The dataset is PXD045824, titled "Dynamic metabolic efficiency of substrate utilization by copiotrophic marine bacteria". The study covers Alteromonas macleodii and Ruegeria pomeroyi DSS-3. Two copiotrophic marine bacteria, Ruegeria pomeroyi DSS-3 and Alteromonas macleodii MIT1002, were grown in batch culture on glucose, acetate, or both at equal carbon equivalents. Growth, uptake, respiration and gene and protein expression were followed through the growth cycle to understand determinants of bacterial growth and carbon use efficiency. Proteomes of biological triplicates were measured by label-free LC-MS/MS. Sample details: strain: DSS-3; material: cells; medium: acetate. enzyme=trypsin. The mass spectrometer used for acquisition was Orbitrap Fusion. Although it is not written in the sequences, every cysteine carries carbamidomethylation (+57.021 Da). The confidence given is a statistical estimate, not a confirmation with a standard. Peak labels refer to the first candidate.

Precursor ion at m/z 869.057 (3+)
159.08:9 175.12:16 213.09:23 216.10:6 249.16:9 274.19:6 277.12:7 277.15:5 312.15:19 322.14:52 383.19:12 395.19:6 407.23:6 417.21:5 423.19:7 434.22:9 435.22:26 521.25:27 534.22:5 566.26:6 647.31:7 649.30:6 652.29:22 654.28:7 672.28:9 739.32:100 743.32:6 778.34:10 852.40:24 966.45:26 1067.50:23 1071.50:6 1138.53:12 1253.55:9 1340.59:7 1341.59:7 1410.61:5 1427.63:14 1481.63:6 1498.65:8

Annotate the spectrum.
[(175.12, "y1 +R"), (274.19, "y2 +V"), (434.22, "y3 +C"), (521.25, "y4 +S"), (652.29, "y5 +M"), (739.32, "y6 +S"), (852.40, "y7 +I"), (966.45, "y8 +N"), (1067.50, "y9 +T"), (1138.53, "y10 +A"), (1253.55, "y11 +D"), (1340.59, "y12 +S"), (1427.63, "y13 +S"), (1498.65, "y14 +A"), (159.08, "b2 +SA"), (322.14, "b3 +Y"), (435.22, "b4 +L"), (566.26, "b5 +M"), (1481.63, "y14-NH3"), (417.21, "b4-H2O"), (649.30, "b6-H2O"), (778.34, "b7-H2O"), (407.23, "a4"), (213.09, "internal PD"), (216.10, "internal TN"), (249.16, "internal YL-CO"), (277.15, "internal YL"), (312.15, "internal PDV"), (383.19, "internal PDVA"), (1341.59, "y12 13C")]

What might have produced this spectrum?
#1 SAYLMTEPDVASSDATNISMSCVR: confident

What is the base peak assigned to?
The ion y6 gives the peak at m/z 739.32; it corresponds to the last 6 residues (SMSCVR), charge 1+.

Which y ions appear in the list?
y1, y2, y3, y4, y5, y6, y7, y8, y9, y10, y11, y12, y13 and y14.

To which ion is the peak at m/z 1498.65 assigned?
For m/z 1498.65, the assignment is y14: the last 14 residues (ASSDATNISMSCVR), charge 1+.